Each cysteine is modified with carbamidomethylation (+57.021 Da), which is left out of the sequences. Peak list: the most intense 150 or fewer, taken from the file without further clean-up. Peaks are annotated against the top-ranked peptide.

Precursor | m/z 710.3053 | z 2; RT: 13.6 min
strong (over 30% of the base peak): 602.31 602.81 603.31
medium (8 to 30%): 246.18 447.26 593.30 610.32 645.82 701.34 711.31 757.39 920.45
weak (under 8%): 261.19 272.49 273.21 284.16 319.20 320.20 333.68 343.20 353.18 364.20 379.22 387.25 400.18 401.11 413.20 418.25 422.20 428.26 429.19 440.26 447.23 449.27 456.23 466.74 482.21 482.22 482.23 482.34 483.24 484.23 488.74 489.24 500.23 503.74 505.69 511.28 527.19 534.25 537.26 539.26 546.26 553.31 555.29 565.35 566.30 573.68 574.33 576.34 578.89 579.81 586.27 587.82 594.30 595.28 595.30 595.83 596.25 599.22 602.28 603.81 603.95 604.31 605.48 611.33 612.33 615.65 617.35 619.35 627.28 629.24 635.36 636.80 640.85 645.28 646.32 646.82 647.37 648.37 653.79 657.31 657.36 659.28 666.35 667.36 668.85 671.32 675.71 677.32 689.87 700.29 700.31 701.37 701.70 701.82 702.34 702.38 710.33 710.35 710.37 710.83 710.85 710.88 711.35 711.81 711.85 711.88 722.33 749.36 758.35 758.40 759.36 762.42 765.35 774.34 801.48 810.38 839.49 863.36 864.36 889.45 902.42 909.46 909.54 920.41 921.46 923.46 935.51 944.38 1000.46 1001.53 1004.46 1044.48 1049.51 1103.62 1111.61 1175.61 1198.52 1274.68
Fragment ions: 319.20 y3 +DGK, 447.26 y4 +Q, 610.32 y5 +Y, 757.39 y6 +F, 920.45 y7 +Y, 602.31 y10²⁺ +PGE, 645.82 y11²⁺ +S, 500.23 b5, 810.38 b7 +YF, 482.22 b5-H2O, 343.20 a4, 593.30 y5-NH3 or y10-H2O²⁺, 701.34 prec-H2O²⁺, 611.33 y5 13C, 758.35 y6 13C, 921.46 y7 13C
Leading candidate: ESPGEYFYQDGK
Match probability: 99%
Modified residues: none | Theoretical neutral mass: 1418.5990 Da | Backbone bonds with an ion: 7 of 11 | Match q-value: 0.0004 | Precursor neutral mass: 1418.596 Da | Termini: one end was not made by the enzyme

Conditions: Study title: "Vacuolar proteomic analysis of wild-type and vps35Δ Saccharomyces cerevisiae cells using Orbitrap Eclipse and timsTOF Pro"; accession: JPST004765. The biological material was derived from Saccharomyces cerevisiae. Conditions of this sample: strain: BY4741; material: isolated vacuoles; genotype: wild type; time: stationary phase. Protease for the digest: trypsin. The fragment scans are low resolution (about ±0.5 m/z).